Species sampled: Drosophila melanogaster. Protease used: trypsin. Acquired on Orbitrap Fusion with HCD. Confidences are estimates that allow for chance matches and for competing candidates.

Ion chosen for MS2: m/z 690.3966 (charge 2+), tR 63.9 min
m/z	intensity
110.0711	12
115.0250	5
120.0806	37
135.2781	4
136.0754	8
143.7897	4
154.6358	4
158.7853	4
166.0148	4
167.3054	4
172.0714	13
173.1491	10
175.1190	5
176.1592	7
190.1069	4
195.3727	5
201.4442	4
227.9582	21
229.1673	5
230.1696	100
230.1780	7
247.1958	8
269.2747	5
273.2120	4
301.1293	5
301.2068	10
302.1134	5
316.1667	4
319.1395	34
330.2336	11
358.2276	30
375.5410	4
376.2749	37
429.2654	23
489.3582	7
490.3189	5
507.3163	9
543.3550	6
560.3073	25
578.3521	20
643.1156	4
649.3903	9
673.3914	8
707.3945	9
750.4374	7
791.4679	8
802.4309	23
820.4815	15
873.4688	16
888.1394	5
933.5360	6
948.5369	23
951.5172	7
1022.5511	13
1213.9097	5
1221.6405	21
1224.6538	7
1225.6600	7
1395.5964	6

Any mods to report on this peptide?
Yes, record a TMT 6/10/11-plex tag on the N-terminus, deamidation on Q5 and a TMT 6/10/11-plex tag on K8.

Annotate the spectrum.
230.1696 [intact tag], 316.1667 [int(AML)], 330.2336 [a1], 358.2276 [b1], 376.2749 [y1], 429.2654 [b2], 507.3163 [y2], 560.3073 [b3], 578.3521 [y3], 673.3914 [b4], 707.3945 [y4], 802.4309 [b5], 820.4815 [y5], 873.4688 [b6], 951.5172 [y6], 1022.5511 [y7]

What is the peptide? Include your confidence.
[TMT6plex]-QAMLQ[Deamidated]AMK[TMT6plex] (99%)

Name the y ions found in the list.
y1, y2, y3, y4, y5, y6 and y7.

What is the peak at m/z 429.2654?
m/z 429.2654 is assigned as b2, that is, the first 2 residues (QA), charge 1+.